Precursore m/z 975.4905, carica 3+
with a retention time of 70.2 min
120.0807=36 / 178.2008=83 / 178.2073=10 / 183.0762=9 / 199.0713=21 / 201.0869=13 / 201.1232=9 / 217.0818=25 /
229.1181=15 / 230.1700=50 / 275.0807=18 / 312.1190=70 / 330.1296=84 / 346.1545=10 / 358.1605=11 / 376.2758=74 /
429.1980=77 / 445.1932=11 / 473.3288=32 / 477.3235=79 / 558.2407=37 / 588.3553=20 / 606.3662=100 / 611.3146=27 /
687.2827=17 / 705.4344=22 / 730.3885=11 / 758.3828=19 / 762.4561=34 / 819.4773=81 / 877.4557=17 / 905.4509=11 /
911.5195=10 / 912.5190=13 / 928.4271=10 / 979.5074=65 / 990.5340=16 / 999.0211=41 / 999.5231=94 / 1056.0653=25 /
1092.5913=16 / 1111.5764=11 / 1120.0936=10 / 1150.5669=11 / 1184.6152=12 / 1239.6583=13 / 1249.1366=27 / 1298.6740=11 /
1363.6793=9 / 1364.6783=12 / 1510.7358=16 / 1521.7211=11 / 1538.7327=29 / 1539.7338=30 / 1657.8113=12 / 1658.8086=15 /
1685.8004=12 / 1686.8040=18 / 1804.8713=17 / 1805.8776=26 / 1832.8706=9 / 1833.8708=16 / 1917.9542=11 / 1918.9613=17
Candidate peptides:
1. [Acetyl]-ASEVEEQIPVREEFFLC[Carbamidomethyl]GGVETK[TMT6plex] [0.99]
Chemical formula: C126[13C]4H203N30[15N]O43S
Precursor error: +0.7 ppm
Protein's organism: Mus musculus
Observed mass: 2923.450 Da
Stretches of unproven order: A1-S2, Q7-I8, P9-E12
Assignments: 606.37 is y3, 999.52 is y15 2+ isotope, 330.13 is b3, 819.48 is y6, 477.32 is y2, 429.20 is b4, 376.28 is y1, 312.12 is b3-H2O, 979.51 is y7, 230.17 is tag ion, 999.02 is y15 2+, 558.24 is b5, 120.08 is F immonium, 762.46 is y5, 1539.73 is b13 isotope, 1538.73 is b13, 611.31 is internal-PVREE, 1805.88 is a15 isotope, 217.08 is internal-SE, 705.43 is y4, 199.07 is internal-SE-H2O, 588.36 is y3-H2O, 758.38 is y11 2+, 1686.80 is b14 isotope, 275.08 is internal-C[Carbamidomethyl]GG, 1804.87 is a15, 687.28 is b6, 1833.87 is b15 isotope, 1092.59 is y8, 1510.74 is a13, 229.12 is internal-EV, 1658.81 is a14 isotope, 201.09 is b2, 1239.66 is y9, 1657.81 is a14, 1685.80 is b14, 445.19 is internal-SEVE, 358.16 is internal-EVE, 928.43 is b8, 183.08 is b2-H2O, 1832.87 is b15, 201.12 is internal-EV-CO

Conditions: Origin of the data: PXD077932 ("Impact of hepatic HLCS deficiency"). Sample organism: Mus musculus. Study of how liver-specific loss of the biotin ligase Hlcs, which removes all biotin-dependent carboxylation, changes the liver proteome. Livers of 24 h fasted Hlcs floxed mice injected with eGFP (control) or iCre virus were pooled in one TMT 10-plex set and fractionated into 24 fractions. The sample: run type: fraction series; material: liver; genotype: Hlcs floxed; time: 24 h fasted; tmt mix: eGFP-injected control and iCre-injected Hlcs liver knockout; fraction: 20. The enzyme used for digestion was trypsin. Instrument: Orbitrap Fusion Lumos; fragmentation: HCD.